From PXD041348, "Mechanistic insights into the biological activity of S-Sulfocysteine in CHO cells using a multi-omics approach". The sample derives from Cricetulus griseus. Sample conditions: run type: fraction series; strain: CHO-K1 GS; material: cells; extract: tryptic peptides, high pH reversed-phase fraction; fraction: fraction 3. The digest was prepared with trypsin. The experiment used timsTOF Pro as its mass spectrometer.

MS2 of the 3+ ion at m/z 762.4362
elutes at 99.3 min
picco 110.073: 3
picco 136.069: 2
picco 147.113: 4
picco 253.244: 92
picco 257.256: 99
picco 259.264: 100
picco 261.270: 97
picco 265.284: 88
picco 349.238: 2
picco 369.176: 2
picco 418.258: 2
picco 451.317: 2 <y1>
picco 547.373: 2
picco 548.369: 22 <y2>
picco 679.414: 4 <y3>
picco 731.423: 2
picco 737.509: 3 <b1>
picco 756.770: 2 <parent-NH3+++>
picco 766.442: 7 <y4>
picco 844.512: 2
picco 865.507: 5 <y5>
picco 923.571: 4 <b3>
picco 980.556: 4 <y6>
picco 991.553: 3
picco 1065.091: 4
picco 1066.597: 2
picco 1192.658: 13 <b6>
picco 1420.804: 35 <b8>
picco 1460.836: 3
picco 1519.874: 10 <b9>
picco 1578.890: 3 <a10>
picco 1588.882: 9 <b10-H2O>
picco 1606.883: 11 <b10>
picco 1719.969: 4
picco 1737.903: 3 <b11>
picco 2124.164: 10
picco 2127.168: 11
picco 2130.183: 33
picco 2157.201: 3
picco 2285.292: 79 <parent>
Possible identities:
- (tmtpro)-K(tmtpro)GEGPDLDVSMPK(tmtpro), probability 99%
Elemental formula: C82[13C]21H172N18[15N]6O30S
Calculated monoisotopic mass: 2284.2919 Da
Error: -2.2 ppm
Share of listed intensity explained: 28%
Cleavages seen: 9 of 12
Stretches of unproven order: G2-E3, G4-D6